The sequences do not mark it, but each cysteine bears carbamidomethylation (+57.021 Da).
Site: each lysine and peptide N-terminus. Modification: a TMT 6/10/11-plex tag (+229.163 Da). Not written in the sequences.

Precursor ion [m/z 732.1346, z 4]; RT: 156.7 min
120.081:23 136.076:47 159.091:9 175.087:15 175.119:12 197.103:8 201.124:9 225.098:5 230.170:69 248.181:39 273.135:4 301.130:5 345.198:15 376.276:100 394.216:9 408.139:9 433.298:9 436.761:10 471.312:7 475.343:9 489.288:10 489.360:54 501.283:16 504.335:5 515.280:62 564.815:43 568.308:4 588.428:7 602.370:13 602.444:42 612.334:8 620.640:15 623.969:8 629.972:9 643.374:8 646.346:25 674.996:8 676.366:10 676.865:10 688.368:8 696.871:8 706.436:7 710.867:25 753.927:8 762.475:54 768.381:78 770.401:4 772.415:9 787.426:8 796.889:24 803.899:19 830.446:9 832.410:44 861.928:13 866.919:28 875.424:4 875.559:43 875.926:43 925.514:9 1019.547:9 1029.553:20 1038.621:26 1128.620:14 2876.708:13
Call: RQEGSIEVYEDAGSHYLCLLK
Probability: 0.99
Chemical formula: C123[13C]8H207N31[15N]2O40S | Calculated monoisotopic mass: 2924.5108 Da | Precursor error: -0.5 ppm | Intensity explained: 70% | Bonds covered: 16 of 20 | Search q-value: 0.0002 | From protein: Myosin light chain kinase, smooth muscle (MYLK, Q15746) | Protein positions: 456-476 | Protein's organism: Homo sapiens | Residues the ladder does not order: R1-E3, G4-S5, I6-E7
Peak assignments: y1 376.28, b11++ 768.38, whole tag 230.17, b7++ 515.28, y4 762.48, y2 489.36, Imm-Y 136.08, b13++ 832.41, b14++ 875.93, y5 875.56, b8++ 564.82, y3 602.44, b14-H2O++ 866.92, y6 1038.62, b10++ 710.87, b9++ 646.35, b7 1029.55, b12++ 803.90, b8 1128.62, b15+++ 629.97, b5++ 394.22, internal SI 201.12, internal YED 408.14, b3 643.37, b5 787.43, internal SH-CO 197.10, internal HY 301.13, internal SH 225.10, b5-NH3 770.40, internal HY-CO 273.14

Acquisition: Sampled organism(s): Homo sapiens. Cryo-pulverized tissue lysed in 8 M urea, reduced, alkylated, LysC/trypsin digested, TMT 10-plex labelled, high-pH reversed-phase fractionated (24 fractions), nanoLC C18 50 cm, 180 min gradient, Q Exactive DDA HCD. The sample: material: lung tissue; clinical group: never-smoker lung adenocarcinoma without EGFR or ALK alteration; extract: tryptic peptides, high-pH reversed-phase fraction, global proteome; fraction: 13. Peptides were produced with trypsin as the protease. Peptides were fragmented with HCD and the spectra were recorded on Q Exactive.